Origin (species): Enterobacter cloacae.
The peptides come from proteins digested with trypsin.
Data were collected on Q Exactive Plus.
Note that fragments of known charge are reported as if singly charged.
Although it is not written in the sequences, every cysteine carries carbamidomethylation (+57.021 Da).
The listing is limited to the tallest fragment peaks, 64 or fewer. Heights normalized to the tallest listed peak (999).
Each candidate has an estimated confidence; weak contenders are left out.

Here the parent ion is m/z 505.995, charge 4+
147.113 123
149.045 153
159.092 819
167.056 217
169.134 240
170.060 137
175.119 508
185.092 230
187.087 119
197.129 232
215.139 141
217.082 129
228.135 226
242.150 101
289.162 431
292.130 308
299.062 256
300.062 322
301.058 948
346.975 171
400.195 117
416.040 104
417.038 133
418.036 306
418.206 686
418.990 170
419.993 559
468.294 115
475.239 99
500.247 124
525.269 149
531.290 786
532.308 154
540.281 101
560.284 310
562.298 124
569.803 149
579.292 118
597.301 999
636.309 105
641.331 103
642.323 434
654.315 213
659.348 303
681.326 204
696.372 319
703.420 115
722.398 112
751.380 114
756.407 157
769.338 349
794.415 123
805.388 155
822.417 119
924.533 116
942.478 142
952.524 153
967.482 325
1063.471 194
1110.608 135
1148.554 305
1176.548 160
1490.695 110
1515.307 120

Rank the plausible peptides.
VQEM[+15.9949]LDHHGLWQLENR (almost certain, 98%)

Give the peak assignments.
immonium W 159.092; y1 175.119; b2 228.135; y2 289.162; y3-H2O 400.195; y3 418.206; y4 531.290; y5-NH3 642.323; y5 659.348; b7-CH4SO 805.388; b9 1063.471; a10 1148.554; b10 1176.548; b12 1490.695

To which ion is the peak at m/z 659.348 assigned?
Ion y5 is the peak at m/z 659.348: the last 5 residues (QLENR), charge 1+.

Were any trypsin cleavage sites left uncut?
No missed sites.

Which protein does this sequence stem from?
ATP-binding protein Uup (uup, A0A7H8UID7), residues 123 to 138 (shared; other genes: 1).

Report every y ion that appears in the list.
y1, y2, y3, y4 and y5.